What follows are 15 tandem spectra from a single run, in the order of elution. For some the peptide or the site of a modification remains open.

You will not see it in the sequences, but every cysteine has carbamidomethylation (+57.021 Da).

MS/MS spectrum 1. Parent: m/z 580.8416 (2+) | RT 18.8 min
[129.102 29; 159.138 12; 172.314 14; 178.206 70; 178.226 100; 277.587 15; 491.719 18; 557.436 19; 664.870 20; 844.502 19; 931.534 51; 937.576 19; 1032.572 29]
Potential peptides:
  KTSTVLK[GG]NR (90%)
Species: Homo sapiens
What each peak is:
[129.102 29 ?; 159.138 12 ?; 172.314 14 ?; 178.206 70 ?; 178.226 100 ?; 277.587 15 ?; 491.719 18 ?; 557.436 19 ?; 664.870 20 ?; 844.502 19 y(6)+; 931.534 51 y(7)+; 937.576 19 ?; 1032.572 29 y(8)+]

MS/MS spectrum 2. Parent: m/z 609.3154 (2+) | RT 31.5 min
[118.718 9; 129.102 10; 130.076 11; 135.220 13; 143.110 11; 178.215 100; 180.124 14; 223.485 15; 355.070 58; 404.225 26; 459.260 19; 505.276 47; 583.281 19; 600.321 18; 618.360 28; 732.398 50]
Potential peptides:
  ENK[GG]NLTGTAR (90%)
What each peak is:
[118.718 9 ?; 129.102 10 ?; 130.076 11 ?; 135.220 13 ?; 143.110 11 ?; 178.215 100 ?; 180.124 14 ?; 223.485 15 ?; 355.070 58 ?; 404.225 26 y(4)+; 459.260 19 ?; 505.276 47 y(5)+; 583.281 19 ?; 600.321 18 precursor-H2O++; 618.360 28 y(6)+; 732.398 50 y(7)+]

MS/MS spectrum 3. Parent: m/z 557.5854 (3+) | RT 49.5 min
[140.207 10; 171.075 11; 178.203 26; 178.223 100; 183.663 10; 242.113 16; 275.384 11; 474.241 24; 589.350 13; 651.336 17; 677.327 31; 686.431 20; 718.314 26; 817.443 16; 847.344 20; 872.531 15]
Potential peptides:
  TK[GG]ADFFEDENGQR (90%)
Species: Homo sapiens
What each peak is:
[140.207 10 ?; 171.075 11 ?; 178.203 26 ?; 178.223 100 ?; 183.663 10 ?; 242.113 16 ?; 275.384 11 ?; 474.241 24 y(4)+; 589.350 13 ?; 651.336 17 ?; 677.327 31 b(5)+; 686.431 20 ?; 718.314 26 y(6)+; 817.443 16 ?; 847.344 20 y(7)+; 872.531 15 ?]

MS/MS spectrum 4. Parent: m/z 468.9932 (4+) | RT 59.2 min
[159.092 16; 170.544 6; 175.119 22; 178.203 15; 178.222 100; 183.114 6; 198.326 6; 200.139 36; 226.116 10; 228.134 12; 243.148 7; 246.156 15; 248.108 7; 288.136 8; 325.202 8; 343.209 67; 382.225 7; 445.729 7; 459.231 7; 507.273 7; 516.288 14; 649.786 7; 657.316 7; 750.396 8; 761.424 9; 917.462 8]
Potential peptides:
  NLFTK[GG]THPQWYPAR (90%)
Species: Homo sapiens
What each peak is:
[159.092 16 imm(W); 170.544 6 ?; 175.119 22 y(1)+; 178.203 15 ?; 178.222 100 ?; 183.114 6 ?; 198.326 6 ?; 200.139 36 a(2)+; 226.116 10 int PQ; 228.134 12 b(2)+; 243.148 7 ?; 246.156 15 y(2)+; 248.108 7 ?; 288.136 8 ?; 325.202 8 ?; 343.209 67 y(3)+; 382.225 7 ?; 445.729 7 ?; 459.231 7 y(7)++; 507.273 7 ?; 516.288 14 ?; 649.786 7 ?; 657.316 7 ?; 750.396 8 ?; 761.424 9 ?; 917.462 8 y(7)+]

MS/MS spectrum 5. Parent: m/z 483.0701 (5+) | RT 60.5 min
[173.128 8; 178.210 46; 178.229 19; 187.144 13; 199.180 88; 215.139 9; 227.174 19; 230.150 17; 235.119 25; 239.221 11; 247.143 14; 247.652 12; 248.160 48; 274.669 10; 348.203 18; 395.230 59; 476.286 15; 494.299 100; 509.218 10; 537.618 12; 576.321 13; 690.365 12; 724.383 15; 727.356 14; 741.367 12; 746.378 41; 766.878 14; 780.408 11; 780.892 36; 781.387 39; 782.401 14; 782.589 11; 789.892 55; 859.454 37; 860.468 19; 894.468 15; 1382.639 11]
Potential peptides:
  LLPHK[GG]VFEGNRPTNSIVFTK (90%)
Species: Homo sapiens
What each peak is:
[173.128 8 ?; 178.210 46 ?; 178.229 19 ?; 187.144 13 ?; 199.180 88 a(2)+; 215.139 9 ?; 227.174 19 b(2)+; 230.150 17 y(2)-H2O+; 235.119 25 int PH; 239.221 11 ?; 247.143 14 int VF; 247.652 12 y(4)++; 248.160 48 y(2)+; 274.669 10 ?; 348.203 18 int LPH; 395.230 59 y(3)+; 476.286 15 y(4)-H2O+; 494.299 100 y(4)+; 509.218 10 ?; 537.618 12 ?; 576.321 13 int PHK[GG]V; 690.365 12 ?; 724.383 15 ?; 727.356 14 ?; 741.367 12 ?; 746.378 41 ?; 766.878 14 ?; 780.408 11 ?; 780.892 36 ?; 781.387 39 ?; 782.401 14 ?; 782.589 11 ?; 789.892 55 ?; 859.454 37 b(14)++; 860.468 19 ?; 894.468 15 b(15)-NH3++; 1382.639 11 ?]

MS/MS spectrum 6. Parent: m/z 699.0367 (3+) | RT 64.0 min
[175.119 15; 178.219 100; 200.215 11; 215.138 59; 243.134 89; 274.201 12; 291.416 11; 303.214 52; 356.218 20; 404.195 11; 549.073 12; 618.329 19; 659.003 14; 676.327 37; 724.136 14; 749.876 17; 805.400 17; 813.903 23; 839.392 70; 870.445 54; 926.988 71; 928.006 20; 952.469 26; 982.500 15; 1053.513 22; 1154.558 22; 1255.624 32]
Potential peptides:
  IEILEK[GG]TTTIYEEDKR (99%)
Species: Homo sapiens
What each peak is:
[175.119 15 y(1)+; 178.219 100 ?; 200.215 11 ?; 215.138 59 a(2)+; 243.134 89 b(2)+; 274.201 12 ?; 291.416 11 ?; 303.214 52 y(2)+; 356.218 20 b(3)+; 404.195 11 ?; 549.073 12 ?; 618.329 19 y(14)+++; 659.003 14 ?; 676.327 37 y(5)+; 724.136 14 ?; 749.876 17 ?; 805.400 17 ?; 813.903 23 y(12)++; 839.392 70 y(6)+; 870.445 54 y(13)++; 926.988 71 y(14)++; 928.006 20 ?; 952.469 26 y(7)+; 982.500 15 y(15)-H2O++; 1053.513 22 y(8)+; 1154.558 22 ?; 1255.624 32 y(10)+]

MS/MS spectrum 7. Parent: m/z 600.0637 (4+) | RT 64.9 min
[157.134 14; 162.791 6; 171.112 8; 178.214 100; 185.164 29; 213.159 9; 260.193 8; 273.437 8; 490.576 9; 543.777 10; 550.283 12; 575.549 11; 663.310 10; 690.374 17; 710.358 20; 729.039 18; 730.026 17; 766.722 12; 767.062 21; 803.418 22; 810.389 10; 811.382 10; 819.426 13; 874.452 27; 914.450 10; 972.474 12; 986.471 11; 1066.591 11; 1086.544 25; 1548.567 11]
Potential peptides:
  VLK[GG]DSLHEKFPDAGEDELLK (55%)
  VLKDSLHEK[GG]FPDAGEDELLK (30%)
Positional isomers that this scan does not fully resolve.
Species: Homo sapiens
What each peak is, assuming the first:
[157.134 14 ?; 162.791 6 ?; 171.112 8 ?; 178.214 100 ?; 185.164 29 a(2)+; 213.159 9 b(2)+; 260.193 8 y(2)+; 273.437 8 ?; 490.576 9 ?; 543.777 10 y(10)++; 550.283 12 ?; 575.549 11 ?; 663.310 10 ?; 690.374 17 ?; 710.358 20 ?; 729.039 18 y(18)+++; 730.026 17 ?; 766.722 12 y(19)+++; 767.062 21 y(19)+++ M+1; 803.418 22 y(7)+; 810.389 10 ?; 811.382 10 ?; 819.426 13 ?; 874.452 27 y(8)+; 914.450 10 y(16)++; 972.474 12 ?; 986.471 11 ?; 1066.591 11 ?; 1086.544 25 y(10)+; 1548.567 11 ?]

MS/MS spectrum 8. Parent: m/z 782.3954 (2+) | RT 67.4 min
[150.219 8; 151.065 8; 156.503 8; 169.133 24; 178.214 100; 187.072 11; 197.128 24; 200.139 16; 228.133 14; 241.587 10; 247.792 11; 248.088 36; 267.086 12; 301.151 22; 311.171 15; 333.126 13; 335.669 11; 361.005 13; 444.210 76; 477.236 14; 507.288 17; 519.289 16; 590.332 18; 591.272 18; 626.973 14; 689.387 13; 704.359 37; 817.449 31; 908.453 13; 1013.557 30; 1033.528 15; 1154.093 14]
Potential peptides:
  VNSMVAYK[GG]IPVND (90%)
Species: Homo sapiens
What each peak is:
[150.219 8 ?; 151.065 8 ?; 156.503 8 ?; 169.133 24 ?; 178.214 100 ?; 187.072 11 ?; 197.128 24 ?; 200.139 16 ?; 228.133 14 ?; 241.587 10 ?; 247.792 11 ?; 248.088 36 y(2)+; 267.086 12 ?; 301.151 22 b(3)+; 311.171 15 int PVN; 333.126 13 ?; 335.669 11 ?; 361.005 13 ?; 444.210 76 y(4)+; 477.236 14 ?; 507.288 17 ?; 519.289 16 int YK[GG]I; 590.332 18 int AYK[GG]I; 591.272 18 ?; 626.973 14 ?; 689.387 13 ?; 704.359 37 ?; 817.449 31 ?; 908.453 13 ?; 1013.557 30 ?; 1033.528 15 y(8)+; 1154.093 14 ?]

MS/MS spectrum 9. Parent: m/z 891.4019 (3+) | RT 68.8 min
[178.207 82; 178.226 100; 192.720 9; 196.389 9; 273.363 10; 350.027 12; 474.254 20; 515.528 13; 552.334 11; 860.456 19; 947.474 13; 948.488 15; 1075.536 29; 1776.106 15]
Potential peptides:
  INCNIFSYDYSGYGASSGK[GG]PTEK (60%)
What each peak is:
[178.207 82 ?; 178.226 100 ?; 192.720 9 ?; 196.389 9 ?; 273.363 10 ?; 350.027 12 ?; 474.254 20 y(4)+; 515.528 13 ?; 552.334 11 ?; 860.456 19 y(7)+; 947.474 13 y(8)+; 948.488 15 ?; 1075.536 29 y(10)+; 1776.106 15 ?]

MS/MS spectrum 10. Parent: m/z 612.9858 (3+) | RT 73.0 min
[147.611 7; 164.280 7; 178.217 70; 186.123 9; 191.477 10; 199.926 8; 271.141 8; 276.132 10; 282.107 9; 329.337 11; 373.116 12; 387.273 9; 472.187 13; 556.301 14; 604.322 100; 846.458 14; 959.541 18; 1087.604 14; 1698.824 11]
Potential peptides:
  ECTVLFQIK[GG]PQGFR (90%)
Species: Homo sapiens
What each peak is:
[147.611 7 ?; 164.280 7 ?; 178.217 70 ?; 186.123 9 ?; 191.477 10 ?; 199.926 8 ?; 271.141 8 ?; 276.132 10 int FQ; 282.107 9 ?; 329.337 11 ?; 373.116 12 b(3)-H2O+; 387.273 9 ?; 472.187 13 b(4)-H2O+; 556.301 14 ?; 604.322 100 y(5)+; 846.458 14 y(6)+; 959.541 18 y(7)+; 1087.604 14 y(8)+; 1698.824 11 ?]

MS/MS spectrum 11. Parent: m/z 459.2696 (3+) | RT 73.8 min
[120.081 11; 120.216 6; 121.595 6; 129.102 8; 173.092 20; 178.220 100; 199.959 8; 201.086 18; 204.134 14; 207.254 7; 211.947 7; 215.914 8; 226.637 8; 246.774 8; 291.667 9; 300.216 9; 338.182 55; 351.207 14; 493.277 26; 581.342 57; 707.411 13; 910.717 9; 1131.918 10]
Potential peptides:
  AELLK[GG]TLAAFGK (90%)
Species: Homo sapiens
What each peak is:
[120.081 11 imm(F); 120.216 6 ?; 121.595 6 ?; 129.102 8 y(1)-H2O+; 173.092 20 a(2)+; 178.220 100 ?; 199.959 8 ?; 201.086 18 b(2)+; 204.134 14 y(2)+; 207.254 7 ?; 211.947 7 ?; 215.914 8 ?; 226.637 8 ?; 246.774 8 ?; 291.667 9 ?; 300.216 9 ?; 338.182 55 ?; 351.207 14 y(3)+; 493.277 26 y(5)+; 581.342 57 ?; 707.411 13 y(7)+; 910.717 9 ?; 1131.918 10 ?]

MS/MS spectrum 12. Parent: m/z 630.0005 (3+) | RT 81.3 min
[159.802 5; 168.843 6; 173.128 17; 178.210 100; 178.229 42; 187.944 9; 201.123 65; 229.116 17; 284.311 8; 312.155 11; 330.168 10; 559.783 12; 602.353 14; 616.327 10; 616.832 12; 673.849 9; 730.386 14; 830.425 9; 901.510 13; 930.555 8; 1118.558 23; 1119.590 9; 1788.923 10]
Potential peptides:
  DITVLDLGCGK[GG]GGDLLK (99%)
Species: Homo sapiens
What each peak is:
[159.802 5 ?; 168.843 6 ?; 173.128 17 ?; 178.210 100 ?; 178.229 42 ?; 187.944 9 ?; 201.123 65 a(2)+; 229.116 17 b(2)+; 284.311 8 ?; 312.155 11 b(3)-H2O+; 330.168 10 b(3)+; 559.783 12 y(10)++; 602.353 14 y(6)+; 616.327 10 y(11)++; 616.832 12 y(11)++ M+1; 673.849 9 y(12)++; 730.386 14 y(13)++; 830.425 9 y(15)++; 901.510 13 y(8)+; 930.555 8 ?; 1118.558 23 y(10)+; 1119.590 9 ?; 1788.923 10 ?]

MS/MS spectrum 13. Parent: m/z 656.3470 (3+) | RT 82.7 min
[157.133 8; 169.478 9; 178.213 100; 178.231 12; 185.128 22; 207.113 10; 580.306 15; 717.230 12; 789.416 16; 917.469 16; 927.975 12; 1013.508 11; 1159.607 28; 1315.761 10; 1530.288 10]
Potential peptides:
  IAFFSELK[GG]QDTQNALK (90%)
Species: Homo sapiens
What each peak is:
[157.133 8 a(2)+; 169.478 9 ?; 178.213 100 ?; 178.231 12 ?; 185.128 22 b(2)+; 207.113 10 ?; 580.306 15 y(9)++; 717.230 12 ?; 789.416 16 y(7)+; 917.469 16 y(8)+; 927.975 12 ?; 1013.508 11 ?; 1159.607 28 y(9)+; 1315.761 10 ?; 1530.288 10 ?]

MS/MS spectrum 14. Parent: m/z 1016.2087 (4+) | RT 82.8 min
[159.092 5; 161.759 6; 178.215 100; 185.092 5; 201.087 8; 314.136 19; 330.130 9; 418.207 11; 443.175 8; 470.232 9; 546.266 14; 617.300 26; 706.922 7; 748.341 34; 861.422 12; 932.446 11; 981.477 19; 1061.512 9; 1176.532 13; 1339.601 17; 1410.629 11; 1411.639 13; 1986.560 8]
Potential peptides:
  [Acetyl]-AAEEPQQQK[GG]QEPLGSDSEGVNCLAYDEAIMAQQDR (90%)
Species: Homo sapiens
What each peak is:
[159.092 5 ?; 161.759 6 ?; 178.215 100 ?; 185.092 5 b(2)+; 201.087 8 int AE; 314.136 19 b(3)+; 330.130 9 int AEE; 418.207 11 y(3)+; 443.175 8 b(4)+; 470.232 9 ?; 546.266 14 y(4)+; 617.300 26 y(5)+; 706.922 7 ?; 748.341 34 y(6)+; 861.422 12 y(7)+; 932.446 11 y(8)+; 981.477 19 ?; 1061.512 9 y(9)+; 1176.532 13 y(10)+; 1339.601 17 y(11)+; 1410.629 11 y(12)+; 1411.639 13 y(12)+ M+1; 1986.560 8 ?]

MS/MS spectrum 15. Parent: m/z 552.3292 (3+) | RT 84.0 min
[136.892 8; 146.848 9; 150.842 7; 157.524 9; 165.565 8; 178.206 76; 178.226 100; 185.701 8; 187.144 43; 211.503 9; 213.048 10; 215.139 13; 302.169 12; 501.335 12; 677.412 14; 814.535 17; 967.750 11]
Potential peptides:
  TLSPEAK[GG]SLLAGLLK (90%)
Species: Homo sapiens
What each peak is:
[136.892 8 ?; 146.848 9 ?; 150.842 7 ?; 157.524 9 ?; 165.565 8 ?; 178.206 76 ?; 178.226 100 ?; 185.701 8 ?; 187.144 43 y(3)++; 211.503 9 ?; 213.048 10 ?; 215.139 13 b(2)+; 302.169 12 b(3)+; 501.335 12 y(5)+; 677.412 14 y(12)++; 814.535 17 y(8)+; 967.750 11 ?]

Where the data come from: The material is from Homo sapiens. Conditions of this sample: strain: HEK293T; material: cells; genotype: mysterin RING finger and ATPase mutant (H4014N/K2426A/K2775A) overexpression; extract: K-ε-GG ubiquitin remnant peptide enrichment. enzyme=trypsin. The instrument was Orbitrap Fusion Lumos, and the fragmentation method was HCD.